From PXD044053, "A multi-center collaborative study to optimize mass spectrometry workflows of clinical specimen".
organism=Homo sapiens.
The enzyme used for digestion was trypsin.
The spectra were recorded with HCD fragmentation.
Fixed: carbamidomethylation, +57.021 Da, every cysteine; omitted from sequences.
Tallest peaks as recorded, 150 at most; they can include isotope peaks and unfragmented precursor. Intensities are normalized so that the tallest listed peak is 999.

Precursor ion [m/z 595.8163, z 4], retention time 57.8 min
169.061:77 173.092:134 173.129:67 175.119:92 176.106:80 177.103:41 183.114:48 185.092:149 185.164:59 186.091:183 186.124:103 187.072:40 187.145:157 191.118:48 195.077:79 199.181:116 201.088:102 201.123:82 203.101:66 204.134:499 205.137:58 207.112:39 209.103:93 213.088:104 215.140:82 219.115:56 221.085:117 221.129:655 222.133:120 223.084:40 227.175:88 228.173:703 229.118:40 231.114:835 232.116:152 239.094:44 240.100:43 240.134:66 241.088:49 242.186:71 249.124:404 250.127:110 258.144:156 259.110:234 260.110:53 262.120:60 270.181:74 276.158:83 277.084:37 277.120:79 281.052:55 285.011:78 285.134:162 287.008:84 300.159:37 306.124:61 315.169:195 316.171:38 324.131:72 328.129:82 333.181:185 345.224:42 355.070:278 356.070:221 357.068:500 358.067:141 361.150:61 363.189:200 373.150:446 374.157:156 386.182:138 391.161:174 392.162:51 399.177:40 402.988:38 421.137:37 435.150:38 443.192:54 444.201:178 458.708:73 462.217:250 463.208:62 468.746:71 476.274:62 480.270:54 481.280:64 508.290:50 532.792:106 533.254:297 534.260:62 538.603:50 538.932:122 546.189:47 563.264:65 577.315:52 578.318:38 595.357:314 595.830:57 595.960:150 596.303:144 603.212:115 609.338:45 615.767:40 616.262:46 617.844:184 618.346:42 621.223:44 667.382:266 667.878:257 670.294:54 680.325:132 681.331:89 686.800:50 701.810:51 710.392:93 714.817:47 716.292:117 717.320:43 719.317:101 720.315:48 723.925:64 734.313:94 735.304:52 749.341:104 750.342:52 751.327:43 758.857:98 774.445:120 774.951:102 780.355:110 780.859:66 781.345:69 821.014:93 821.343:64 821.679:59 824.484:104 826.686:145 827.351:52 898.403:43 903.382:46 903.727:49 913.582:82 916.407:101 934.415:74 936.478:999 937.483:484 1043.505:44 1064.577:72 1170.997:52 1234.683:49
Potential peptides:
1. EASM(ox)EGIVTIVGLKPETTYAVR	99%
Mods: oxidation on M4; Calculated monoisotopic mass: 2379.2356 Da; Matched intensity: 22%; Organism: Homo sapiens; Precursor neutral mass: 2379.236 Da
Fragment ions: 936.48 y8, 937.48 y8 isotope, 667.38 y12 2+, 667.88 y12 2+ isotope, 617.84 y11 2+, 173.09 a2, 774.45 y14 2+, 716.29 b7-H2O, 603.21 b6-H2O, 532.79 y9 2+, 201.09 b2, 774.95 y14 2+ isotope, 916.41 b9-H2O, 734.31 b7, 710.39 y6, 175.12 y1, 934.42 b9, 270.18 internal-GIV, 1064.58 y9, 468.75 y8 2+, 723.93 y13 2+, 508.29 y4, 1234.68 y11, 546.19 b5-H2O, 609.34 y5, 621.22 b6, 345.22 y3, 618.35 y11 2+ isotope, 435.15 b4, 421.14 internal-SM(ox)EG